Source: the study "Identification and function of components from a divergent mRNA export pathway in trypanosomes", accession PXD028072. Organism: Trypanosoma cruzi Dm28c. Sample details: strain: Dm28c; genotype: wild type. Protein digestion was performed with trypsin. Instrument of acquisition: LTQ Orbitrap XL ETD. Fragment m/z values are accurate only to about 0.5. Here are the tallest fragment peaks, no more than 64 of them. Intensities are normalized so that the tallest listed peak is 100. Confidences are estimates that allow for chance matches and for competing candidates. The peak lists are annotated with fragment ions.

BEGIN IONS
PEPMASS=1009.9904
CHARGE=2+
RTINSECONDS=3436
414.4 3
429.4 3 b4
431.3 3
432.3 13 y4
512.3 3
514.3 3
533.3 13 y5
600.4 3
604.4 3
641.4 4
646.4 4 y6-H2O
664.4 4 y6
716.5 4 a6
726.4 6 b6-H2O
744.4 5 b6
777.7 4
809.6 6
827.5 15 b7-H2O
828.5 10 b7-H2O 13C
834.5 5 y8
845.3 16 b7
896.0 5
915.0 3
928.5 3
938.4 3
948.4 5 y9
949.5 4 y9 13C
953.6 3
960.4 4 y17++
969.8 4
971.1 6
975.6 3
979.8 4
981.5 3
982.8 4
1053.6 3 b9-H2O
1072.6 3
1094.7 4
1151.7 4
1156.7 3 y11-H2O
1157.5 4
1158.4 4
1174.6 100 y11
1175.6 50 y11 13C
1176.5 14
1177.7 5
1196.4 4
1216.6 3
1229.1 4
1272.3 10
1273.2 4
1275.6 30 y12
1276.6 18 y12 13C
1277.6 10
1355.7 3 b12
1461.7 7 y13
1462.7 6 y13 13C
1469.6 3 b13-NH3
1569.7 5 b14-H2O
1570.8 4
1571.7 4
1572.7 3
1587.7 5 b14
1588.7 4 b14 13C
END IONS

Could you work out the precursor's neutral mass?
First m/z − 1.00728, then × 2: 2017.966 Da.

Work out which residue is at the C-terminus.
Lysine [K].

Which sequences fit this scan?
* VLTDEWTPENGLMTPTSK (0.99)

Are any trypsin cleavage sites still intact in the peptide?
Zero.

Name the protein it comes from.
Fatty acyl CoA synthetase 2 (TCDM_06206, V5BLJ2), residues 659 to 676.